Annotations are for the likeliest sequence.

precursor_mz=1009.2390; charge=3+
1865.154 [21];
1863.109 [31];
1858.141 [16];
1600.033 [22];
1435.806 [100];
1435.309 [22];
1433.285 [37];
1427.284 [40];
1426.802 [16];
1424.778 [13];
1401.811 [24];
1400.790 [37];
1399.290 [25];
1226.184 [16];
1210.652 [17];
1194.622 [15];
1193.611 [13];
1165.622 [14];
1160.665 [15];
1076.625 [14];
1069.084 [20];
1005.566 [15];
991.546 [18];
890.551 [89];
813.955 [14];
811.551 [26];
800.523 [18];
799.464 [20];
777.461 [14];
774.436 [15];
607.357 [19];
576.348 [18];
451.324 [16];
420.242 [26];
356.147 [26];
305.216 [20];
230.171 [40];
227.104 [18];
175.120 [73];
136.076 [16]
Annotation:
| m/z | ion |
|---|---|
| 136.076 | immonium Y |
| 175.120 | y1 |
| 305.216 | intact tag |
| 420.242 | b1 |
| 576.348 | b2 |
| 607.357 | y5 |
| 777.461 | y7 |
| 890.551 | y8 |
| 1005.566 | y9 |
| 1076.625 | y10 |
| 1165.622 | a8 |
| 1193.611 | b8 |
| 1194.622 | b8 isotope |
| 1400.790 | y13 |
Sequence: [TMTpro]-DRPFMGGQK[TMTpro]PNLADLAVYGVLR
Probability: 90%
PTMs: a TMTpro tag on the N-terminus and a TMTpro tag on K9
Molecular formula: C124[13C]14H223N33[15N]4O36S
Error: +4.1 ppm
Intensity explained: 37%
Protein match: Prostaglandin E synthase 2 (Ptges2, Q8BWM0)
Position in protein: 320-341
Neutral mass: 3024.695 Da

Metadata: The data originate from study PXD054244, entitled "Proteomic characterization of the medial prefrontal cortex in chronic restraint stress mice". The material is from Mus musculus. Experimental condition: material: medial prefrontal cortex. Protease: trypsin. The spectra were recorded on Orbitrap Fusion Lumos.